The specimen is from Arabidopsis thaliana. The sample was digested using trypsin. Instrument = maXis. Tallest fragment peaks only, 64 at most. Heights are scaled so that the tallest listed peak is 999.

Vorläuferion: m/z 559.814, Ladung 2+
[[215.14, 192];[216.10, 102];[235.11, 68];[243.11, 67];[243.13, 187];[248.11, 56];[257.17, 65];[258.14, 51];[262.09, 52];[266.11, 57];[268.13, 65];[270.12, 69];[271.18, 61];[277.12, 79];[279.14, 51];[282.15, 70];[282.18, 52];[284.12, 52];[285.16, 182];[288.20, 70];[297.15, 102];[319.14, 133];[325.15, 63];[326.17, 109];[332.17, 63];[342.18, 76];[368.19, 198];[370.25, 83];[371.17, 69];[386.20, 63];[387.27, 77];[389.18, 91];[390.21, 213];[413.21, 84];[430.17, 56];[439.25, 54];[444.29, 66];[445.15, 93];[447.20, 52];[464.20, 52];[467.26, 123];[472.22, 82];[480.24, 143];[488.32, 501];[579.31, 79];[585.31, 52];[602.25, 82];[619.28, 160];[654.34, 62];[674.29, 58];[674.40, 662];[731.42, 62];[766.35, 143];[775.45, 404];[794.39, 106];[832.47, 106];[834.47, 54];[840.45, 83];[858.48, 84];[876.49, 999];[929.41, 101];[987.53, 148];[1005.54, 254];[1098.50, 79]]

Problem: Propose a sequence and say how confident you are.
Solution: LETTWTVLR
Match confidence: 99%

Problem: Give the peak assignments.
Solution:
a2 215.14
b2 243.13
y2-17 271.18
y2 288.20
b3-18 326.17
y3-17 370.25
int TTW-18 371.17
y3 387.27
int TTW 389.18
y4 488.32
y5 674.40
y6 775.45
y7-18 858.48
y7 876.49
y8-18 987.53
y8 1005.54

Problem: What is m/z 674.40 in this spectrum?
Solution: Peak m/z 674.40 -> y5: the last 5 residues (WTVLR), charge 1+.

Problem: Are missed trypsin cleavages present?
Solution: None present.

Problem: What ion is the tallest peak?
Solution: m/z: 876.49 | Ion: y7 | Description: the last 7 residues (TTWTVLR), charge 1+